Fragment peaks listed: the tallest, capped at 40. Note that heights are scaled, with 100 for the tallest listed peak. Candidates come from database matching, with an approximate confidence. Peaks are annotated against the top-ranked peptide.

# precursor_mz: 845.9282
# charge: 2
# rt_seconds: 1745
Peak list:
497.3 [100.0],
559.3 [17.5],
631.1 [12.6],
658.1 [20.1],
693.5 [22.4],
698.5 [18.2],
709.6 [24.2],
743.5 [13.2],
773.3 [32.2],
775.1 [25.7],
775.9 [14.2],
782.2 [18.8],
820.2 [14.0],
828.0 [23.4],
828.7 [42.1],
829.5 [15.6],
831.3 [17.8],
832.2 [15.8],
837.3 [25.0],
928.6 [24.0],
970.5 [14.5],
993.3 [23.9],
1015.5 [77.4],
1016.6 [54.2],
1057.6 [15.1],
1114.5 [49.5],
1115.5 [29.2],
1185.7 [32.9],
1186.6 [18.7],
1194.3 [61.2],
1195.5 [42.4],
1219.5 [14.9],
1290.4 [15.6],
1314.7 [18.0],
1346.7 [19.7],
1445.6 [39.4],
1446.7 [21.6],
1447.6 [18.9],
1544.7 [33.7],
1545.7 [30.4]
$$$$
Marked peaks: nothing assigned
Proposed sequence: no reliable match
Observed mass: 1689.842 Da

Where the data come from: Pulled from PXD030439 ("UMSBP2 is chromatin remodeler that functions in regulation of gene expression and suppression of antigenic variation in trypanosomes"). Organism: Trypanosoma brucei. The sample: material: cell lysate; treatment: affinity pull-down with TbUMSBP2 bait; extract: high-salt eluate, SDS-PAGE gel band, tryptic digest. Protease: trypsin. Instrument: LTQ Orbitrap (fragmentation by CID). Low-resolution MS/MS; allow 0.5 m/z on fragment masses.